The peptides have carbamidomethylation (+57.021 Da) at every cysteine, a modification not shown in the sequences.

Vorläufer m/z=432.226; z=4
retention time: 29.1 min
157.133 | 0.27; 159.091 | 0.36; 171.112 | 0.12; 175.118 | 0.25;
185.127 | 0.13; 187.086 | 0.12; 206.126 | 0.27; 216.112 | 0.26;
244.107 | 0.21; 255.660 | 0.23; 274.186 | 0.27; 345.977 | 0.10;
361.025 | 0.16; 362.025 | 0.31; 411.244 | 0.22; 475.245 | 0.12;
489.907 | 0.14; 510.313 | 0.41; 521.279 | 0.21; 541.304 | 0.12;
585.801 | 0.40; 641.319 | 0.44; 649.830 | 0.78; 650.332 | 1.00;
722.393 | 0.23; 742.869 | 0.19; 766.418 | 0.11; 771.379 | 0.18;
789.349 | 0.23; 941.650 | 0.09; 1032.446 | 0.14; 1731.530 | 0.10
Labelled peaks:
| m/z | ion |
|---|---|
| 650.332 | y(10)²⁺+i |
| 649.830 | y(10)²⁺ |
| 641.319 | y(10)-NH3²⁺ |
| 510.313 | y(4) |
| 585.801 | y(9)²⁺ |
| 159.091 | imm(W) |
| 206.126 | y(3)²⁺ |
| 157.133 | a(2) |
| 274.186 | y(2) |
| 216.112 | int(GW-CO) |
| 175.118 | y(1) |
| 255.660 | y(4)²⁺ |
| 722.393 | y(6) |
| 411.244 | y(3) |
| 244.107 | int(GW) |
| 521.279 | y(8)²⁺ |
| 742.869 | y(11)²⁺ |
| 771.379 | y(12)²⁺ |
| 185.127 | b(2) |
Likeliest peptide: LAGWQERYPDVHVR (near certain, 99%)
Modified residues: none | Elemental formula: C78H116N24O21 | Calculated monoisotopic mass: 1724.8747 Da | Cleavages seen: 10 of 13 | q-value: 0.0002

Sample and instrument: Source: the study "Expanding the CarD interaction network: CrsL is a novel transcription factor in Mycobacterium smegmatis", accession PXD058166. The specimen is from Mycolicibacterium smegmatis. Recorded for this sample: material: cells; genotype: wild type (untagged); time: stationary phase (24 h); medium: Middlebrook 7H9 with 0.2% glycerol and 0.05% Tween 80; extract: anti-FLAG immunoprecipitation eluate. Peptides were generated by digestion with trypsin. Mass spectrometer Orbitrap Fusion Lumos, fragmentation HCD.